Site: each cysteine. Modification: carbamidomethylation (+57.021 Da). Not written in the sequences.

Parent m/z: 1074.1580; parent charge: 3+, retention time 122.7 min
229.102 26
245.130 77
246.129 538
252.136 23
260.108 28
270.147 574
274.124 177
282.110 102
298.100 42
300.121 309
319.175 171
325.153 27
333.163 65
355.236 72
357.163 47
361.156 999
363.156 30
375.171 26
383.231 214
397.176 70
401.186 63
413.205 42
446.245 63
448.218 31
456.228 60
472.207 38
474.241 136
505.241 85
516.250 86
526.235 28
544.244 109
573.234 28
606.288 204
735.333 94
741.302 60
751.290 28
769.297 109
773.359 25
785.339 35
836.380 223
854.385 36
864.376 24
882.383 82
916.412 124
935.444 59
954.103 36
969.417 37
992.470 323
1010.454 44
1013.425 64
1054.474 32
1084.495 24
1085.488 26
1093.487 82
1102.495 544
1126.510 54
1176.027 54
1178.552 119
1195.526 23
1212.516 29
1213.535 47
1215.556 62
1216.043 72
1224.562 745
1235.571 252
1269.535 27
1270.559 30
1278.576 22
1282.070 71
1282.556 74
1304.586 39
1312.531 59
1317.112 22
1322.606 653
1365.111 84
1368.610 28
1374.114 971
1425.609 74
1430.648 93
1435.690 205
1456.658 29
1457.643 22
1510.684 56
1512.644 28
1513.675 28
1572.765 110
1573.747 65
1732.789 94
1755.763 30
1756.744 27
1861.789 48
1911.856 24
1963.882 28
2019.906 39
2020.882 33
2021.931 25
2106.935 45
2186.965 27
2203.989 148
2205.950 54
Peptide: TVCLPSDPFPSGTECHISGWGVTETGEGSR
Reliability: confident
PTMs: only the fixed ones
Molecular formula: C136H206N38O49S2
Monoisotopic mass: 3219.4237 Da
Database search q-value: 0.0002
From protein: Factor VII-activating protease (Habp2, Q8K0D2)
Taxon: Mus musculus
Neutral mass: 3219.452 Da
Explained peaks: 319.175 y3, 448.218 y4, 505.241 y5, 606.288 y6, 735.333 y7, 836.380 y8, 935.444 y9, 992.470 y10, 1178.552 y11, 1235.571 y12, 1322.606 y13, 1435.690 y14, 1572.765 y15, 1732.789 y16, 2019.906 y19, 1010.454 y19 2+, 2106.935 y20, 2203.989 y21, 1102.495 y21 2+, 1176.027 y22 2+, 1224.562 y23 2+, 1282.070 y24 2+, 1374.114 y26 2+, 1430.648 y27 2+, 954.103 y27 3+, 1510.684 y28 2+, 361.156 b3, 474.241 b4, 773.359 b7, 245.130 y2-NH3, 1304.586 y13-H2O, 2186.965 y21-NH3, 1093.487 y21-H2O 2+, 1215.556 y23-H2O 2+, 1216.043 y23-NH3 2+, 1365.111 y26-H2O 2+, 456.228 b4-H2O, 333.163 a3, 446.245 a4, 246.129 internal CL-CO, 260.108 internal VC, 274.124 internal CL, 282.110 internal PSD-H2O, 298.100 internal CH, 300.121 internal PSD, 397.176 internal PSDP, 413.205 internal LPSD, 472.207 internal PSGTE, 544.244 internal PSDPF

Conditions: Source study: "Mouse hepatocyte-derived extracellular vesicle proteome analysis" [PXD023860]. The sample comes from Mus musculus. The sample: strain: AML12; material: extracellular vesicles from hepatocyte conditioned medium; genotype: wild type; medium: serum-free medium; time: 48 h conditioning; extract: ultracentrifugation EV pellet. Digestion enzyme: trypsin. Instrument = Q Exactive.